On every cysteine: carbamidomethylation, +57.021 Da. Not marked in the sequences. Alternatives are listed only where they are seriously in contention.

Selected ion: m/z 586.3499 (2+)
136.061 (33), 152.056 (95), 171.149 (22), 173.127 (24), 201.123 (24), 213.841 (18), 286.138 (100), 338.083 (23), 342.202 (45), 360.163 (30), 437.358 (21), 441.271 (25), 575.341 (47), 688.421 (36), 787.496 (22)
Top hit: DGIVVIIDISK
Conf.: fairly high
Also possible: -
Theoretical neutral mass: 1170.6860 Da
Precursor mass error: -0.6 ppm
Matched intensity: 49%
Bond coverage: 4 of 10
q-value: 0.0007
Taxon: Homo sapiens
Measured neutral mass: 1170.685 Da
Assignments:
  286.138 b3
  342.202 int(IID)
  441.271 int(VIID)
  575.341 y5
  688.421 y6
  787.496 y7

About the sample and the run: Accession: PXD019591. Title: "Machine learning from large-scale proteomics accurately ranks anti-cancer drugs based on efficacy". The sample derives from Homo sapiens. The sample: material: cancer cell line. Enzymatic digestion was performed using trypsin. Instrument for these spectra: Q Exactive Plus.